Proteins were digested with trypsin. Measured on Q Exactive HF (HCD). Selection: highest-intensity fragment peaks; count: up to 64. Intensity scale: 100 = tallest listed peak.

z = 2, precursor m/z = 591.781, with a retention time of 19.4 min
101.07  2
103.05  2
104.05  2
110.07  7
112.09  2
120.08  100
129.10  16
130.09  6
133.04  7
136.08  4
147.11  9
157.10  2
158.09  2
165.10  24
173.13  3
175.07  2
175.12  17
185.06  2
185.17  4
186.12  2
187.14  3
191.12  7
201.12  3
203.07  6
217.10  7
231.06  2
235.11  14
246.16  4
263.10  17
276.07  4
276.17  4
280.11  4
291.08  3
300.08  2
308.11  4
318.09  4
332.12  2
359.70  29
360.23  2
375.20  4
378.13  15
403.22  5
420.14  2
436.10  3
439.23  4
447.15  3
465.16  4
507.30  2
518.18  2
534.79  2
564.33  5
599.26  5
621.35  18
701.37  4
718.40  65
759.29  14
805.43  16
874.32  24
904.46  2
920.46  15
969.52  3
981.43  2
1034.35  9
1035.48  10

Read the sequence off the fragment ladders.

Precursor m/z = 591.781, charge = 2+, neutral mass = 1181.547 Da.

y-ion series, C-terminus onward, starting at 19.018 (water plus a proton):
y1 175.12: +156.10 = R
y2 360.23: +185.11 = K(+57.02)
y3 507.30: +147.07 = F
y4 564.33: +57.03 = G
y5 621.35: +57.02 = G
y6 718.40: +97.05 = P
y7 805.43: +87.03 = S
y8 920.46: +115.03 = D
y9 1035.48: +115.02 = D
From the final y ion to the full peptide (MH+): 147.07 = F

b series read N-terminus first; origin at a proton (1.007):
b2 263.10: +262.09 = perhaps D + F, or M + M (order unknown)
b3 378.13: +115.03 = D
b4 465.16: +87.03 = S

The assignment is FDDSPGGFK[+57.0215]R, and calculation gives its mass as 1181.547 Da.

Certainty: good, 90%
Annotated peaks:
  112.09 imm R-NH3
  120.08 imm F
  158.09 y1-NH3
  175.07 DS-CO internal
  175.12 y1
  185.06 DS-H2O internal
  203.07 DS internal
  231.06 DD internal
  235.11 a2
  263.10 b2
  300.08 DDS-H2O internal
  318.09 DDS internal
  359.70 y6^2+
  360.23 y2
  378.13 b3
  403.22 y7^2+
  447.15 b4-H2O
  465.16 b4
  507.30 y3
  564.33 y4
  621.35 y5
  701.37 y6-NH3
  718.40 y6
  805.43 y7
  920.46 y8
  1035.48 y9